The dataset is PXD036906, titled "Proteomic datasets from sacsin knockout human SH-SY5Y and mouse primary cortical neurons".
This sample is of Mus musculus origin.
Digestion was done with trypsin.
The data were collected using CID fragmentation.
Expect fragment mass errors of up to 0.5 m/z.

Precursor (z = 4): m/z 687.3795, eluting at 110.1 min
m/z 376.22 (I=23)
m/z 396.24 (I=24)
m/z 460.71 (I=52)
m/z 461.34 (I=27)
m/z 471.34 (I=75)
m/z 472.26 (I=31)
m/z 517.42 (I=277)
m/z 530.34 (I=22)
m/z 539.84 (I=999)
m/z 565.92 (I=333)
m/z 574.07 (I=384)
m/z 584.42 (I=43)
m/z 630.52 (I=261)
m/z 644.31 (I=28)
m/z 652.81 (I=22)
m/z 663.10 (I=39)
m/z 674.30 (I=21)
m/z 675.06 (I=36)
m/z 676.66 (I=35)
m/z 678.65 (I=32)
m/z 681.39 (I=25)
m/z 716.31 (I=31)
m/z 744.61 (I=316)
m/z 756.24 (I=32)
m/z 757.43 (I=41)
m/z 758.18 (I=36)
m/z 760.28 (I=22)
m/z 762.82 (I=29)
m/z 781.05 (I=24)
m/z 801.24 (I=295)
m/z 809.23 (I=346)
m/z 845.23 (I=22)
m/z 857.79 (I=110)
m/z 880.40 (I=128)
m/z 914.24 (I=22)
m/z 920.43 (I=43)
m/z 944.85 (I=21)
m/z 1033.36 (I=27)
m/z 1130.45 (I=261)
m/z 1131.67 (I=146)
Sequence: [+229.1629]-ASGQAFELILK[+229.1629]PPS[+79.9663]PISEAPR (0.60); [+229.1629]-ASGQAFELILK[+229.1629]PPSPIS[+79.9663]EAPR (0.30)
Neutral mass: 2745.489 Da
Matched peaks, taking the likeliest candidate:
m/z 376.22 (I=23) <none>
m/z 396.24 (I=24) <none>
m/z 460.71 (I=52) <none>
m/z 461.34 (I=27) <none>
m/z 471.34 (I=75) <none>
m/z 472.26 (I=31) <none>
m/z 517.42 (I=277) <y9^2+ or b8^2+>
m/z 530.34 (I=22) <none>
m/z 539.84 (I=999) <none>
m/z 565.92 (I=333) <y10^2+>
m/z 574.07 (I=384) <b9^2+>
m/z 584.42 (I=43) <none>
m/z 630.52 (I=261) <b10^2+>
m/z 644.31 (I=28) <b5>
m/z 652.81 (I=22) <none>
m/z 663.10 (I=39) <none>
m/z 674.30 (I=21) <none>
m/z 675.06 (I=36) <none>
m/z 676.66 (I=35) <none>
m/z 678.65 (I=32) <none>
m/z 681.39 (I=25) <none>
m/z 716.31 (I=31) <none>
m/z 744.61 (I=316) <y11^2+>
m/z 756.24 (I=32) <none>
m/z 757.43 (I=41) <none>
m/z 758.18 (I=36) <none>
m/z 760.28 (I=22) <none>
m/z 762.82 (I=29) <none>
m/z 781.05 (I=24) <none>
m/z 801.24 (I=295) <y12^2+>
m/z 809.23 (I=346) <b11^2+>
m/z 845.23 (I=22) <none>
m/z 857.79 (I=110) <b12^2+ or y13^2+>
m/z 880.40 (I=128) <none>
m/z 914.24 (I=22) <y14^2+>
m/z 920.43 (I=43) <b7>
m/z 944.85 (I=21) <none>
m/z 1033.36 (I=27) <none>
m/z 1130.45 (I=261) <y10>
m/z 1131.67 (I=146) <none>